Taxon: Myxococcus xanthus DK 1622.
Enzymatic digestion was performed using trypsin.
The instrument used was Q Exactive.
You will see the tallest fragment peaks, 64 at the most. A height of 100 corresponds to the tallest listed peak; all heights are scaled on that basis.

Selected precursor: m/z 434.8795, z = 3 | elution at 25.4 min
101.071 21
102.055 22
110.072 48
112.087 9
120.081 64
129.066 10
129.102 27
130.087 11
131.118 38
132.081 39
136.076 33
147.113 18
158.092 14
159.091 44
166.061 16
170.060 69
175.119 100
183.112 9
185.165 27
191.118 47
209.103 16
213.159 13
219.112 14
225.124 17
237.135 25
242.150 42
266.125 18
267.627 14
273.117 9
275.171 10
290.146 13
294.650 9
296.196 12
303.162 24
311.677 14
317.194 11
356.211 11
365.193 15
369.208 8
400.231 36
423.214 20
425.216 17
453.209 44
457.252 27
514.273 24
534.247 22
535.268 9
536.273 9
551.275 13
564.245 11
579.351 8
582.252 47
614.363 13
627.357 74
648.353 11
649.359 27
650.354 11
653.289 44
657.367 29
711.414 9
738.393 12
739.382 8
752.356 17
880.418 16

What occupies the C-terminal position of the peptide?
R (arginine).

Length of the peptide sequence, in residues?
A total of 10 residues.

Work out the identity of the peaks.
175.119 is y(1); 290.146 is y(2); 453.209 is y(3); 582.252 is y(4); 653.289 is y(5); 752.356 is y(6); 880.418 is y(7); 423.214 is b(3); 551.275 is b(4); 158.092 is y(1)-17; 273.117 is y(2)-17; 564.245 is y(4)-18; 534.247 is b(4)-17; 267.627 is b(4)-17^2; 365.193 is internal VHQ; 101.071 is Q immonium; 102.055 is E immonium; 110.072 is H immonium; 112.087 is R-17 immonium; 136.076 is Y immonium; 159.091 is W immonium

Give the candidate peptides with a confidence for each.
WVHQVAEYDR
How sure: confident, 99%

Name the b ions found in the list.
b3 and b4.